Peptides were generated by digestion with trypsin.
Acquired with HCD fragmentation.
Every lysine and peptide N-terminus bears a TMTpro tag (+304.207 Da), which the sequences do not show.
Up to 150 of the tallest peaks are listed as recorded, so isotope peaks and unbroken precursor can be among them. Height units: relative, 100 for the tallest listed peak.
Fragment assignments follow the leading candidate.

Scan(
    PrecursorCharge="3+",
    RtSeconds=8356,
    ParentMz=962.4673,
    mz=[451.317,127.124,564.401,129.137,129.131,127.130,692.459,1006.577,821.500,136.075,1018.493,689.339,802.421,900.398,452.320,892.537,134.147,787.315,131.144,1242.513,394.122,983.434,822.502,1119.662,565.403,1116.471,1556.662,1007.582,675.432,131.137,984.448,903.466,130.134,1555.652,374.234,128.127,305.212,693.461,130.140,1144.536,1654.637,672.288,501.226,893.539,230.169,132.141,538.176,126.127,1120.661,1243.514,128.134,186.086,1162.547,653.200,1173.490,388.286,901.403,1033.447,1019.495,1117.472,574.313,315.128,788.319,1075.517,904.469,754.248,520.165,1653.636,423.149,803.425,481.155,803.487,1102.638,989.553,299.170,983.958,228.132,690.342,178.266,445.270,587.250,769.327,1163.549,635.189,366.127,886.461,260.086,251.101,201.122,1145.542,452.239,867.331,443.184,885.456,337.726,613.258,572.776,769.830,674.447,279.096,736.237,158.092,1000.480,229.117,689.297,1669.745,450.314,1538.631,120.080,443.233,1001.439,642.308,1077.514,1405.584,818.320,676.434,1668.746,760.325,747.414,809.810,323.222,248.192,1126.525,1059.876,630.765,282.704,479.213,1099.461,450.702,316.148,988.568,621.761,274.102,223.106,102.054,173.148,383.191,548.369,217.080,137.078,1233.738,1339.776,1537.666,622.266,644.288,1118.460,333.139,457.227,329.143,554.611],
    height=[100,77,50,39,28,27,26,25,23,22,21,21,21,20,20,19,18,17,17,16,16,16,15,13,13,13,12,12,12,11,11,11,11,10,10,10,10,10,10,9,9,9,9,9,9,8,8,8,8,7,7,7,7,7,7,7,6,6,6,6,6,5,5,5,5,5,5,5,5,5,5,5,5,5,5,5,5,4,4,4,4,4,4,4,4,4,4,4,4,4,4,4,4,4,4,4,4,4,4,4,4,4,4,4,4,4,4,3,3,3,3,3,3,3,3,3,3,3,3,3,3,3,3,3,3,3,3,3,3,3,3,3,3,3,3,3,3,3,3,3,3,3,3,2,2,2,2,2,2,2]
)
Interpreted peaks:
451.317	y1
564.401	y2
282.704	y2++
692.459	y3
821.500	y4
892.537	y5
1006.577	y6
1119.662	y7
885.456	y13++
672.288	b3
787.315	b4
900.398	b5
1001.439	b6
1116.471	b7
1173.490	b8
1653.636	b12
674.447	y3-H2O
675.432	y3-NH3
803.487	y4-H2O
988.568	y6-H2O
989.553	y6-NH3
1102.638	y7-NH3
445.270	b2-H3PO4
574.313	b3-H3PO4
689.339	b4-H3PO4
802.421	b5-H3PO4
903.466	b6-H3PO4
983.434	b6-H2O
1018.493	b7-H3PO4
1075.517	b8-H3PO4
1162.547	b9-H3PO4
1242.513	b9-H2O
1405.584	b10-H2O
1555.652	b12-H3PO4
1668.746	b13-H3PO4
644.288	a3
158.092	int(NA-CO)
186.086	int(NA)
201.122	int(DL-CO)
217.080	int(TD)
223.106	int(SY-CO)
228.132	int(LN)
229.117	int(DL)
251.101	int(SY)
260.086	int(DGS)
274.102	int(TDG)
279.096	int(YD)
299.170	int(LNA)
315.128	int(NAE)
329.143	int(AEQ)
366.127	int(SYD)
394.122	int(YDD)
423.149	int(DGSY)
443.184	int(NAEQ)
457.227	int(DDIL)
481.155	int(SYDD)
102.054	imm E
136.075	imm Y
305.212	intact tag
126.127	reporter ion
127.124	reporter ion
127.130	reporter ion
128.127	reporter ion
128.134	reporter ion
129.131	reporter ion
129.137	reporter ion
130.134	reporter ion
130.140	reporter ion
131.137	reporter ion
131.144	reporter ion
132.141	reporter ion
134.147	reporter ion
137.078	imm Y isotope
452.320	y1 isotope
565.403	y2 isotope
676.434	y3-NH3 isotope
690.342	b4-H3PO4 isotope
693.461	y3 isotope
788.319	b4 isotope
803.425	b5-H3PO4 isotope
822.502	y4 isotope
893.539	y5 isotope
901.403	b5 isotope
904.469	b6-H3PO4 isotope
1007.582	y6 isotope
1019.495	b7-H3PO4 isotope
1117.472	b7 isotope
1120.661	y7 isotope
1163.549	b9-H3PO4 isotope
1243.514	b9-H2O isotope
1556.662	b12-H3PO4 isotope
1654.637	b12 isotope
1669.745	b13-H3PO4 isotope
Top candidate: S[Phospho]AEDLTDGSYDDILNAEQLK
Estimated probability: 0.99
Calculated mass: 2884.3876 Da
Explained intensity: 82%
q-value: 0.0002
Residues the ladder does not order: S1-E3, S9-D12